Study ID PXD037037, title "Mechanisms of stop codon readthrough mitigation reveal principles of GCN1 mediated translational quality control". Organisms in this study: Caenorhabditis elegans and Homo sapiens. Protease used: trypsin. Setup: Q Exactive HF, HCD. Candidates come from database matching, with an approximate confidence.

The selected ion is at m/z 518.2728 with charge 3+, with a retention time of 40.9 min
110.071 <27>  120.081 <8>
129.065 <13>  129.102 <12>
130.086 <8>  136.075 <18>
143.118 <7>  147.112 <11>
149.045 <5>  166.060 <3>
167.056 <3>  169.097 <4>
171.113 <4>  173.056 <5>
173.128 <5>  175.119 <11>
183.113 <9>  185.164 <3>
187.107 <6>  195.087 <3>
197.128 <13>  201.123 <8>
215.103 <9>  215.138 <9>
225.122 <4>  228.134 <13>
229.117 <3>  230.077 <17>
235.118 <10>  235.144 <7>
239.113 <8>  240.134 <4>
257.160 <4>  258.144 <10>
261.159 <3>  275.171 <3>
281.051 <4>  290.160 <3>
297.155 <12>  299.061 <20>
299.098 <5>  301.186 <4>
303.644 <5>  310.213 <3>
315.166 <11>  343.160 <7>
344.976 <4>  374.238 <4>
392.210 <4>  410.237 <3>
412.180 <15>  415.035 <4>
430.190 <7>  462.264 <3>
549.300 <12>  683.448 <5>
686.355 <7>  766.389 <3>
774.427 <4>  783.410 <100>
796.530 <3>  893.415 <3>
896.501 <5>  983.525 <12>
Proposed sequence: GAVDGGLSIPHSTK(+58.01)R - 0.75
Neutral mass: 1551.797 Da
Fragment ions: y6 (783.410); immonium H (110.071); internal DGG (230.077); b2 (129.065); b3 (228.134); y8 (983.525); y4 (549.300); y1 (175.119); a4 (315.166); internal GLS (258.144); b4 (343.160); y5 (686.355); y7 (896.501); y6++ (392.210); internal GLS-H2O (240.134); y6-NH3 (766.389); y3 (462.264)